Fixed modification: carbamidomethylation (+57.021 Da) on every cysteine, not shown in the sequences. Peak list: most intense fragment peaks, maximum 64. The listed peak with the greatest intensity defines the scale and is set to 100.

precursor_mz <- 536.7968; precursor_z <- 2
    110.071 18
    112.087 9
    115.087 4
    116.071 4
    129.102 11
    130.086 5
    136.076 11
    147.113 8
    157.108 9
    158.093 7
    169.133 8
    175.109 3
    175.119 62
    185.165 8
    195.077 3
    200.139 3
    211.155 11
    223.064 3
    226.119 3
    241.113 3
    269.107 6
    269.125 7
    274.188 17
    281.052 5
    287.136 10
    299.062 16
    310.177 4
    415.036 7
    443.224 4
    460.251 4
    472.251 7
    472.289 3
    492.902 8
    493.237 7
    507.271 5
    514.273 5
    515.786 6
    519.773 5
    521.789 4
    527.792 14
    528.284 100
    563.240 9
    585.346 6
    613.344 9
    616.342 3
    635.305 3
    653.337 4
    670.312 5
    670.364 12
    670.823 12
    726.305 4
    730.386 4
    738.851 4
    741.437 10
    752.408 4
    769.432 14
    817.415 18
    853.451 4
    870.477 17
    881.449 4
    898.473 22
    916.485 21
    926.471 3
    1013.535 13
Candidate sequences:
  RVSNGVGVER	99%
Chemical formula: C43H77N17O15
Matched intensity: 58%
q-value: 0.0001
Species: Dehalobacter restrictus
Neutral mass: 1071.579 Da
Residues whose order the peaks leave open: none
Labelled peaks: 175.119: y1 +R | 460.251: y4 +GVE | 616.342: y6 +GV | 730.386: y7 +N | 817.415: y8 +S | 916.485: y9 +V | 514.273: b5 | 613.344: b6 +V | 670.364: b7 +G | 769.432: b8 +V | 898.473: b9 +E | 157.108: y1-H2O | 158.093: y1-NH3 | 287.136: y2-NH3 | 443.224: y4-NH3 | 653.337: b7-NH3 | 752.408: b8-NH3 | 881.449: b9-NH3 | 585.346: a6 | 741.437: a8 | 870.477: a9 | 527.792: precursor-H2O²⁺ | 528.284: precursor-NH3²⁺ | 112.087: R-NH3 immonium

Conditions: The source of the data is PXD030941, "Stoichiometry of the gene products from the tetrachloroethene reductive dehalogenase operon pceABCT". Species of origin: Dehalobacter restrictus. The proteins underwent trypsin digestion. The mass spectrometer used was Orbitrap Exploris 480, with HCD as the fragmentation method.